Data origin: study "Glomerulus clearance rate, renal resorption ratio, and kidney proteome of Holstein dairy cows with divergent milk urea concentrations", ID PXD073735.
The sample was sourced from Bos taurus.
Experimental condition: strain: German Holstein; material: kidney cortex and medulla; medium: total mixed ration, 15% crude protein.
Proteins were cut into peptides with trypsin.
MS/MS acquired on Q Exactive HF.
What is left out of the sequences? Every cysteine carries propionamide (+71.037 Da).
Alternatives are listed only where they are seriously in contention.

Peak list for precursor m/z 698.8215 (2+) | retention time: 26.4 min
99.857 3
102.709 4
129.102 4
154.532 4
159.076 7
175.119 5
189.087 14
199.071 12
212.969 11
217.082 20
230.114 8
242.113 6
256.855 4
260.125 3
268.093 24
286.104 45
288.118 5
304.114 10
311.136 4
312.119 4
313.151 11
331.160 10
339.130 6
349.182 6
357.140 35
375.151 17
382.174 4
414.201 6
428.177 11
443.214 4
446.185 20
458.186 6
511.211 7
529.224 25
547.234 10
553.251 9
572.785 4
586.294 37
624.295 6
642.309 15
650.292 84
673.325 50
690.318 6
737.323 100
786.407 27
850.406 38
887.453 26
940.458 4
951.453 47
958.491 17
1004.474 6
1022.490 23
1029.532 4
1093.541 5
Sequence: DTSAATLSPGM(ox)SSR (0.99)
Modified residues: oxidation on M11 | Theoretical neutral mass: 1395.6300 Da | Precursor mass error: -1.1 ppm | Intensity explained: 84% | Bonds covered: 9 of 13 | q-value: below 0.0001 | From protein: Testis expressed 264 (TEX264, Q32L30) | Protein positions: 237-250 | Species: Bos taurus | Order taken from the database: D1-T2, P9-M11
Peak identities: 159.08 int SA, 175.12 y1, 189.09 a2, 199.07 b2-H2O, 217.08 b2, 230.11 int SAA, 242.11 int SPG, 260.13 int TSA, 286.10 b3-H2O, 304.11 b3, 331.16 int TSAA, 349.18 y3, 357.14 b4-H2O, 375.15 b4, 428.18 b5-H2O, 446.19 b5, 529.22 b6-H2O, 547.23 b6, 586.29 y6-CH4SO, 642.31 b7-H2O, 650.29 y6, 673.33 y7-CH4SO, 737.32 y7, 786.41 y8-CH4SO, 850.41 y8, 887.45 y9-CH4SO, 951.45 y9, 958.49 y10-CH4SO, 1004.47 y10-H2O, 1022.49 y10, 1029.53 y11-CH4SO